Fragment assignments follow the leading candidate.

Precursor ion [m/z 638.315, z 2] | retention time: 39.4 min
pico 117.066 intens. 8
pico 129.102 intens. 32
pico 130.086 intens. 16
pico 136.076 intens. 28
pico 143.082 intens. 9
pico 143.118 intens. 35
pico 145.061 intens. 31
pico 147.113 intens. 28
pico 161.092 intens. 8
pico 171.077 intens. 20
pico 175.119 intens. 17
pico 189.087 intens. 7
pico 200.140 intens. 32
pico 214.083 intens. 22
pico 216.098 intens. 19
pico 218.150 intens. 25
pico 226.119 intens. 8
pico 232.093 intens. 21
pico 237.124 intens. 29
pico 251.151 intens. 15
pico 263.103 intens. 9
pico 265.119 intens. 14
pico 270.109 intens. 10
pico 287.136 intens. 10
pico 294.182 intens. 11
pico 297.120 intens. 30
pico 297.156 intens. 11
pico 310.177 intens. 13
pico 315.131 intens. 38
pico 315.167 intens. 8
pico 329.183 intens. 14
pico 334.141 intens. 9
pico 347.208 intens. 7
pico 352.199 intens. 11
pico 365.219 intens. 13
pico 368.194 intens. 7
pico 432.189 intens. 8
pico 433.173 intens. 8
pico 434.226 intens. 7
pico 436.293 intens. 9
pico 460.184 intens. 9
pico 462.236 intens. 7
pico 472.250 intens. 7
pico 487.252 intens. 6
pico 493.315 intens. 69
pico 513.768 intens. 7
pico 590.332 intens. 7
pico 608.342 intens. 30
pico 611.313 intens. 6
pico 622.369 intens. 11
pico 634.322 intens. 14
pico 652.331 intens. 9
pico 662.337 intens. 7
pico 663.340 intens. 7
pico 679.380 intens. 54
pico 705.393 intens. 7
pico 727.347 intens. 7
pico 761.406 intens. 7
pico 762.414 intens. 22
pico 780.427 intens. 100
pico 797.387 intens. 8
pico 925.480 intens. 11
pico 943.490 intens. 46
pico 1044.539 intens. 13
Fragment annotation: 780.427 [y7] | 493.315 [y4] | 679.380 [y6] | 943.490 [y8] | 315.131 [b4-H2O] | 129.102 [y1-H2O] | 200.140 [internal-GK(+14.02)] | 145.061 [b2] | 608.342 [y5] | 237.124 [internal-TY-CO] | 147.113 [y1] | 136.076 [Imm-Y] | 762.414 [y7-H2O] | 214.083 [b3-H2O] | 232.093 [b3] | 171.077 [internal-ST-H2O] | 130.086 [y1-NH3] | 265.119 [internal-TY] | 1044.539 [y9] | 925.480 [y8-H2O] | 294.182 [y2] | 436.293 [y3] | 315.167 [internal-DGK(+14.02)] | 117.066 [a2] | 161.092 [internal-ST-CO] | 347.208 [internal-GK(+14.02)F] | 513.768 [y9-H2O++] | 472.250 [y8++] | 189.087 [internal-ST] | 462.236 [internal-DGK(+14.02)F] | 590.332 [y5-H2O]
Likeliest peptide: SGSTYTADGK(+14.02)FK
Estimated probability: 90%
Chemical formula: C56H86N14O20 | Calculated mass: 1274.6143 Da | Bonds covered: 10 of 11 | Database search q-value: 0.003 | Source protein: Autotransporter domain-containing protein (HMPREF0397_1624, D5REI9) | Residues: 788-799 | Taxon: Fusobacterium nucleatum | Order taken from the database: S1-G2

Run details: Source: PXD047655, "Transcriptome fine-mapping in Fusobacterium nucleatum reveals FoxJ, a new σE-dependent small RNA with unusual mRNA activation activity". The analysed material came from Fusobacterium nucleatum subsp. nucleatum ATCC 23726. The sample: strain: ATCC 23726; material: cells; genome: NZ_CP028109.1. Proteolysis: trypsin. Instrument: Orbitrap Fusion (fragmentation by HCD).